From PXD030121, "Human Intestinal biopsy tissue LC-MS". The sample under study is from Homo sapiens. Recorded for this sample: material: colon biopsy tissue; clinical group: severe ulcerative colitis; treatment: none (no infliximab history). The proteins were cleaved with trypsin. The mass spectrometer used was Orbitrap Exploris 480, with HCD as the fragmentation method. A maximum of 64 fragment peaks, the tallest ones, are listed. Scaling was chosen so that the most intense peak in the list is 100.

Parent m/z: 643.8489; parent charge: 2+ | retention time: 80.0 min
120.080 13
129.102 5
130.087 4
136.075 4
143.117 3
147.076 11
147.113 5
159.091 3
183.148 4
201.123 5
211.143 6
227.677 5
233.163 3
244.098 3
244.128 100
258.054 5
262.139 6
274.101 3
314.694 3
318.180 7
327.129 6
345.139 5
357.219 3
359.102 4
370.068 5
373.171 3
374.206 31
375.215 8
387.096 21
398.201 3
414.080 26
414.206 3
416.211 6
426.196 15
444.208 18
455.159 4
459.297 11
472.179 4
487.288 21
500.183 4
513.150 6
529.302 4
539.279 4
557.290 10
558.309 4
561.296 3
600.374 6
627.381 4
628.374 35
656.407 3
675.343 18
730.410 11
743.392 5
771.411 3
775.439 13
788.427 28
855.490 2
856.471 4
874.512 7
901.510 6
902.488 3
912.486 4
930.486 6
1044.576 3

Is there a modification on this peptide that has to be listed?
Modifications to report: none.

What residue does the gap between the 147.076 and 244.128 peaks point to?
The peaks are 97.052 apart, matching proline (P) with residue mass 97.053.

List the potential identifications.
  AGDTVIPLYIPQ 0.99

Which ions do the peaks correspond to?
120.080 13 unknown
129.102 5 unknown
130.087 4 unknown
136.075 4 immonium Y
143.117 3 unknown
147.076 11 y1
147.113 5 unknown
159.091 3 unknown
183.148 4 unknown
201.123 5 unknown
211.143 6 unknown
227.677 5 unknown
233.163 3 unknown
244.098 3 unknown
244.128 100 y2
258.054 5 unknown
262.139 6 unknown
274.101 3 int(GDT)
314.694 3 unknown
318.180 7 unknown
327.129 6 b4-H2O
345.139 5 b4
357.219 3 unknown
359.102 4 unknown
370.068 5 unknown
373.171 3 int(GDTV)
374.206 31 int(PLY)
375.215 8 unknown
387.096 21 unknown
398.201 3 unknown
414.080 26 unknown
414.206 3 unknown
416.211 6 a5
426.196 15 b5-H2O
444.208 18 b5
455.159 4 unknown
459.297 11 unknown
472.179 4 unknown
487.288 21 int(IPLY)
500.183 4 unknown
513.150 6 unknown
529.302 4 unknown
539.279 4 b6-H2O
557.290 10 b6
558.309 4 unknown
561.296 3 unknown
600.374 6 unknown
627.381 4 unknown
628.374 35 unknown
656.407 3 unknown
675.343 18 unknown
730.410 11 y6
743.392 5 unknown
771.411 3 unknown
775.439 13 unknown
788.427 28 unknown
855.490 2 unknown
856.471 4 unknown
874.512 7 unknown
901.510 6 unknown
902.488 3 unknown
912.486 4 b9-H2O
930.486 6 b9
1044.576 3 unknown

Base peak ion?
That peak, m/z 244.128, is y2: the last 2 residues (PQ), charge 1+.

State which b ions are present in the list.
b4, b5, b6 and b9.

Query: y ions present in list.
y1, y2 and y6.